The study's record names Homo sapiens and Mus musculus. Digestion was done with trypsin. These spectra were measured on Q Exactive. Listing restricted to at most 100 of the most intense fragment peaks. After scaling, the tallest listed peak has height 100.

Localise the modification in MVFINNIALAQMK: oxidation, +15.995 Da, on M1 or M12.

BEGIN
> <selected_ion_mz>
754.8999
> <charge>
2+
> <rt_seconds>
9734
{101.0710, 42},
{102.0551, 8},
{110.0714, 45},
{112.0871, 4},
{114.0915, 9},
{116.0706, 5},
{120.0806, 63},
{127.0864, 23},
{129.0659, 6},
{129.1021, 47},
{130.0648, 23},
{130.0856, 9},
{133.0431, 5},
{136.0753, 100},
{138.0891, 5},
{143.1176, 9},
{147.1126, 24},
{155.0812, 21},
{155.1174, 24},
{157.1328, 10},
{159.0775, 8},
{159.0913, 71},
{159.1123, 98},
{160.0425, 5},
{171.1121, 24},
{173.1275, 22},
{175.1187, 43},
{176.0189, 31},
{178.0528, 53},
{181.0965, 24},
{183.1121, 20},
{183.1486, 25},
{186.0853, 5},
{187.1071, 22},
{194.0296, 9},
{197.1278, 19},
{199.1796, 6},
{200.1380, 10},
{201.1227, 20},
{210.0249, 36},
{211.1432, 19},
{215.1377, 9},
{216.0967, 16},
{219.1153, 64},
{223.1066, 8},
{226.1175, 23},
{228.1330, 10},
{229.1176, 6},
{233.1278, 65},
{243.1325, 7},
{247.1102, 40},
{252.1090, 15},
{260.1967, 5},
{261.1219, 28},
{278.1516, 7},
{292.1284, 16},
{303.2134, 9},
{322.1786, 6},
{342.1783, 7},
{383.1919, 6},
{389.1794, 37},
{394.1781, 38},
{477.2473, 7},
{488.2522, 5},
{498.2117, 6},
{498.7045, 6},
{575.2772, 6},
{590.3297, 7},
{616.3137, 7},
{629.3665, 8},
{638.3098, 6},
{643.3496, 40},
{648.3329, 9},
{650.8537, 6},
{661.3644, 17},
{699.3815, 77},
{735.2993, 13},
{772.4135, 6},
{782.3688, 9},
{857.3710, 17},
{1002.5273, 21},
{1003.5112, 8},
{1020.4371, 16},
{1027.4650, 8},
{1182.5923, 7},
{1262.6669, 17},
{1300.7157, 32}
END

The observation of b2 at 247.1102, b3 at 394.1781 and y9 at 1002.5273 is consistent with M1 and inconsistent with M12. M1 carries the modification: M(+15.99)VFINNIALAQMK.

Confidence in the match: almost certain
Peak labels: 219.1153 a2, 120.0806 immonium F, 129.1021 y1-18, 101.0710 immonium Q, 247.1102 b2, 394.1781 b3, 389.1794 y3-17, 147.1126 y1, 1002.5273 y9, 183.1121 b2-64, 661.3644 y6, 130.0856 y1-17, 477.2473 y4, 590.3297 y5, 278.1516 y2